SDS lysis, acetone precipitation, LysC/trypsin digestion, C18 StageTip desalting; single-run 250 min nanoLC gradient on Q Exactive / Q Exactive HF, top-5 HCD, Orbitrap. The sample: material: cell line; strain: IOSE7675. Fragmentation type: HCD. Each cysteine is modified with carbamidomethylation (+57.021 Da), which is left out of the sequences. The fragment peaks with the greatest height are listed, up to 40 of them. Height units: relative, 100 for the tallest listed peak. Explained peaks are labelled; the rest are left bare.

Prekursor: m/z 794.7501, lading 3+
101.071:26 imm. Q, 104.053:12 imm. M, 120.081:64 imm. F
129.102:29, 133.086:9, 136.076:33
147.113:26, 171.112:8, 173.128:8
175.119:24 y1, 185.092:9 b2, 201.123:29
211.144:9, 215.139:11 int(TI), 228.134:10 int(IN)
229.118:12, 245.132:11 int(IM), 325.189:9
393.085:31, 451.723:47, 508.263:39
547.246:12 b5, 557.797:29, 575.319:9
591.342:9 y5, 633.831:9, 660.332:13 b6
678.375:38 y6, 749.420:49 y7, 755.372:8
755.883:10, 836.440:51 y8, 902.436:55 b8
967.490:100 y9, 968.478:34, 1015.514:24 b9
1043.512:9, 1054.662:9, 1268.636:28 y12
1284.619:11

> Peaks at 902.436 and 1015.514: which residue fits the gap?
The gap is 113.078, which matches leucine or isoleucine (L/I), residue mass 113.084.

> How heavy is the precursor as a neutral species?
Neutral mass: 2381.228 Da; formula: (m/z − 1.00728) × 3.

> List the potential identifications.
PSFSQINQLVSTIMSASTTTLR [99%]

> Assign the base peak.
That's y9 at m/z 967.490, in other words the last 9 residues (MSASTTTLR), charge 1+.

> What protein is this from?
Tubulin gamma-2 chain (TUBG2, Q9NRH3), residues 223 to 244; the same sequence is also encoded elsewhere (other genes: 1).

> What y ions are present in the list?
y1, y5, y6, y7, y8, y9 and y12.

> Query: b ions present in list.
b2, b5, b6, b8 and b9.